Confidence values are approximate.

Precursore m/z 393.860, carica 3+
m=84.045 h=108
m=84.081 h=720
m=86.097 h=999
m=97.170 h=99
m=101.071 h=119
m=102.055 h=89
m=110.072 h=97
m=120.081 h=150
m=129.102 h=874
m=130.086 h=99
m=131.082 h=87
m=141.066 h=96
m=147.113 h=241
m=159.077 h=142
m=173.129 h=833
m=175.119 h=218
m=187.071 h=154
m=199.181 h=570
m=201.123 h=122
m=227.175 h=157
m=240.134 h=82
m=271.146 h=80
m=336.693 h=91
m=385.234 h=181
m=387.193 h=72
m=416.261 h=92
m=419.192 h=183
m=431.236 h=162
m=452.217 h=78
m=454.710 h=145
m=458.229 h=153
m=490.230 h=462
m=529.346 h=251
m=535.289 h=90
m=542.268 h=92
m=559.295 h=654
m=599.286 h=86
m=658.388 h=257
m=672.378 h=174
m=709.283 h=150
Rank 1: SLAAKEEM[Oxidation]ER
Reliability: 0.99
Formula: C47H82N14O19S; Monoisotopic mass: 1178.5601 Da; Matched intensity: 45%; Bonds covered: 5 of 9
Ions assigned: immonium L/I 86.097; a2 173.129; immonium K-NH3 84.081; y8++ 490.230; y1 175.119; y6++ 419.192; y8-CH4SO++ 458.229; y5 709.283; y7++ 454.710; b2 201.123; immonium E-H2O 84.045; immonium E 102.055; y6-CH4SO++ 387.193

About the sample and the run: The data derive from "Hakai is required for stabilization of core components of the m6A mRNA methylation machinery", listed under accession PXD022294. organism=Drosophila melanogaster. The study asks how the E3 ubiquitin ligase Hakai contributes to the m6A mRNA methyltransferase complex in Drosophila S2R+ cells. Proteome analyses compared Hakai-depleted cells with lacZ dsRNA control cells using SILAC forward and reverse label swaps, and label-free proteomes were acquired for control knockdowns. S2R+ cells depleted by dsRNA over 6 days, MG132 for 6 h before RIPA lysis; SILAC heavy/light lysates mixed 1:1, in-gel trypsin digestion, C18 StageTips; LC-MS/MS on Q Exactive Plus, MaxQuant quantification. Recorded for this sample: strain: S2R+; material: cells; genotype: control knockdown (lacZ dsRNA). The protease here was trypsin. The measurements used Q Exactive Plus as the mass spectrometer and HCD for fragmentation.